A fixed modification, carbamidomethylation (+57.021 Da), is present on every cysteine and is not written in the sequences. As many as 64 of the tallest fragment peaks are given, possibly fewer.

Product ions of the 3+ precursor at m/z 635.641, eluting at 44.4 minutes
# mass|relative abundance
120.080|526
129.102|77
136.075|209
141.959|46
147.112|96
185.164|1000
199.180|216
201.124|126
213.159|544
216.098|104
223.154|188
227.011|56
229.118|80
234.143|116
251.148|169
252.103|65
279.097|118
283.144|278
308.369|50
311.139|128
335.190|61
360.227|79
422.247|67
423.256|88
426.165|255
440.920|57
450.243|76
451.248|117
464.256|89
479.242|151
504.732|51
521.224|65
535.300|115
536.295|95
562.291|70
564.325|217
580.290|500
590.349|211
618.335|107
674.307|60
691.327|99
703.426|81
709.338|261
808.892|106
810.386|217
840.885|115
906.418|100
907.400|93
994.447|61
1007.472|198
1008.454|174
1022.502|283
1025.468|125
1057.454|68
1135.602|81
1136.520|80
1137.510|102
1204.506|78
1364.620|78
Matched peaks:
- y1 +K, 147.11
- y2 +S, 234.14
- y3 +T, 335.19
- y5 +GS, 479.24
- y6 +T, 580.29
- y7 +E, 709.34
- y8 +T, 810.39
- y10 +TN, 1025.47
- b2 +LV, 213.16
- b3 +F, 360.23
- y1-H2O, 129.10
- y7-H2O, 691.33
- y9-H2O, 906.42
- y9-NH3, 907.40
- y13-H2O, 1364.62
- a2, 185.16
- internal-DL-CO, 201.12
- internal-TN, 216.10
- internal-DL, 229.12
- internal-YD, 279.10
- internal-FY-CO, 283.14
- internal-FY, 311.14
- internal-FYD, 426.17
- internal-YDLE, 521.22
- immonium F, 120.08
- immonium Y, 136.08
Top hit: LVFYDLETNTETGSTSK, 99%
Mods: none
Monoisotopic mass: 1903.9051 Da
Intensity explained: 60%
Cleavages seen: 10 of 16
Organism: Caenorhabditis elegans
Precursor neutral mass: 1903.901 Da
Residues the ladder does not order: L1-V2, Y4-E7, T8-N9, G13-S14

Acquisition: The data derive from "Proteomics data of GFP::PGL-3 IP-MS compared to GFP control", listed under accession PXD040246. Species: Caenorhabditis elegans. Sample details: material: embryos; treatment: heat stress (26 °C); extract: GFP-Trap immunoprecipitation. Proteins were cut into peptides with trypsin. Precursors were fragmented using HCD; instrument: Orbitrap Exploris 480.